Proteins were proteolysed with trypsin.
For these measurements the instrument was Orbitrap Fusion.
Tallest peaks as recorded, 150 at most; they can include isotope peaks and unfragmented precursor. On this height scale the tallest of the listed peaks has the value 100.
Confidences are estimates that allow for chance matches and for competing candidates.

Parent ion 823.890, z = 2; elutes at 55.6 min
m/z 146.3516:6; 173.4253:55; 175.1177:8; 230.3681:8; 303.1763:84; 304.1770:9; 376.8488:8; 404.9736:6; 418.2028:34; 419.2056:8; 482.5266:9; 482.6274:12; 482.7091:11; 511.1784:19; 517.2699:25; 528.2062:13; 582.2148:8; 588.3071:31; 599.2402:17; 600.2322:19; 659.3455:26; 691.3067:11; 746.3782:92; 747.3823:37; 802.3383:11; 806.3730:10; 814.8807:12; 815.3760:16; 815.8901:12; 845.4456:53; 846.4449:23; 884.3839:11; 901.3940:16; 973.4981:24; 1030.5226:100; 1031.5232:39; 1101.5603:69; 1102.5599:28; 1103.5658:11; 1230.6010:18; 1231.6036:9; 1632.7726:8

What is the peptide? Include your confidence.
TGNGSEAGQVSAAVDQR
Estimated probability: 99%
Other contenders: none in contention

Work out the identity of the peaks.
175.1177 y(1), 303.1763 y(2), 304.1770 y(2) iso1, 418.2028 y(3), 419.2056 y(3) iso1, 517.2699 y(4), 528.2062 b(6)-H2O, 588.3071 y(5), 599.2402 b(7)-H2O, 659.3455 y(6), 746.3782 y(7), 747.3823 y(7) iso1, 802.3383 b(9), 814.8807 precursor-H2O++, 815.3760 precursor-NH3++, 845.4456 y(8), 846.4449 y(8) iso1, 901.3940 b(10), 973.4981 y(9), 1030.5226 y(10), 1031.5232 y(10) iso1, 1101.5603 y(11), 1102.5599 y(11) iso1, 1103.5658 y(11) iso2, 1230.6010 y(12), 1231.6036 y(12) iso1

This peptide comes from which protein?
PTS system, glucose-like IIB component (CLOSTASPAR_03144, C0D1K6, [Clostridium] asparagiforme), residues 328 to 344.